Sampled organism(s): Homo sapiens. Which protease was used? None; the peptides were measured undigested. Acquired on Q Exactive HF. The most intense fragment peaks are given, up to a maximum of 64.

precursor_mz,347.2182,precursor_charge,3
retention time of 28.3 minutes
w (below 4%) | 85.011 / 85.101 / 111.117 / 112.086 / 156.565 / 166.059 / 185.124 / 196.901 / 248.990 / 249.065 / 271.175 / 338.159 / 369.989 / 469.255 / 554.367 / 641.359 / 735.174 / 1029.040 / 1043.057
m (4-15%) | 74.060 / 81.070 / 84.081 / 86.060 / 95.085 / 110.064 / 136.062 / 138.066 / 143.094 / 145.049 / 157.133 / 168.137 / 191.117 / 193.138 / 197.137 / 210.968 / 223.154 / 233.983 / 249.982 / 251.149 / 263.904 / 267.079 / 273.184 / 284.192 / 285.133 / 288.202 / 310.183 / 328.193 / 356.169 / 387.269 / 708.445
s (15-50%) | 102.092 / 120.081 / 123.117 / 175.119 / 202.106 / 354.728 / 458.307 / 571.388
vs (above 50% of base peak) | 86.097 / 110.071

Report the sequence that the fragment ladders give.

Precursor m/z 347.2182 at 3+ works out to 1038.633 Da neutral mass.

The y series is read from the C-terminus and starts from water plus a proton (19.018):
y1 175.119: +156.101 = R
y2 288.202: +113.083 = L/I
y3 387.269: +99.067 = V
y4 458.307: +71.038 = A
y5 571.388: +113.081 = L/I
y6 708.445: +137.057 = H
Gap between the last y ion and the whole peptide (MH+): 331.20 = residues not identified by this step

Together the steps give [gap 331.20]HLAVLR, with each open stretch written as its mass. I and L are not distinguished.

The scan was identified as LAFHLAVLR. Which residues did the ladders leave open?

331.20 = LAF (calculated 331.190)
Whole peptide: calculated 1038.634 Da, measured 1038.633.

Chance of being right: 0.99
Peak annotations: 86.097 = imm L/I, 110.071 = imm H, 112.086 = imm R-NH3, 120.081 = imm F, 157.133 = a2, 175.119 = y1, 223.154 = internal HL-CO, 251.149 = internal HL, 271.175 = y2-NH3, 285.133 = internal FH, 288.202 = y2, 354.728 = y6++, 356.169 = internal AFH, 387.269 = y3, 458.307 = y4, 469.255 = b4, 554.367 = y5-NH3, 571.388 = y5, 708.445 = y6